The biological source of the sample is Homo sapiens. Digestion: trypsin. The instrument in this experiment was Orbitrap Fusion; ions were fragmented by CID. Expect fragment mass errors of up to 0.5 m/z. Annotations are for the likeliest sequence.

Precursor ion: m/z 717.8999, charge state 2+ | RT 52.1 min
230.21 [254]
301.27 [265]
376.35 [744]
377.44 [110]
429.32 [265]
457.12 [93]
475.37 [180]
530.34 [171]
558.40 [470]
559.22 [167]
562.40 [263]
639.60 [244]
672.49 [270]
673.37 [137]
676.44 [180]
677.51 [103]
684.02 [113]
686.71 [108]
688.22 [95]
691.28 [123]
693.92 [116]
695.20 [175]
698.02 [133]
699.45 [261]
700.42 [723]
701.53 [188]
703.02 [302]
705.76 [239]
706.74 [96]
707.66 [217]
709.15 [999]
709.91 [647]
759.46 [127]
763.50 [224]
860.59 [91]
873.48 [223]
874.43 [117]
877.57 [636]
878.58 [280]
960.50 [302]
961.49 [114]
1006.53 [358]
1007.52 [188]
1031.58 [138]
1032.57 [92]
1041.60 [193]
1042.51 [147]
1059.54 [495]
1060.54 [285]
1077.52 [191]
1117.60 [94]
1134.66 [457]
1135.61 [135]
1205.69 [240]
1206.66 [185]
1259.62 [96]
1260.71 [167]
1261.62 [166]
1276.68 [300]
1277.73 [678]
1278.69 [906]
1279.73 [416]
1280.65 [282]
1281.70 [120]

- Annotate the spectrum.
  y1 +K[TMT6plex] at 376.35, y2 +V at 475.37, y3 +S at 562.40, y4 +N at 676.44, y5 +S at 763.50, y6 +N at 877.57, y7 +E at 1006.53, y8 +Q at 1134.66, b1 +[TMT6plex]-A at 301.27, b2 +Q at 429.32, b3 +E at 558.40, b4 +N at 672.49, b5 +S at 759.46, b6 +N at 873.48, b7 +S at 960.50, b8 +V at 1059.54, y8-NH3 at 1117.60, b8-H2O at 1041.60, a3 at 530.34, a8 at 1031.58, p-H2O²⁺ at 709.15, y1+i at 377.44, b3+i at 559.22, b4+i at 673.37, y4+i at 677.51, b6+i at 874.43, y6+i at 878.58, b7+i at 961.49, y7+i at 1007.52, b8+i at 1060.54, y8+i at 1135.61

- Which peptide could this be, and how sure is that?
  [TMT6plex]-AQENSNSVK[TMT6plex]
Conf.: almost certain, 99%
Other candidates: none close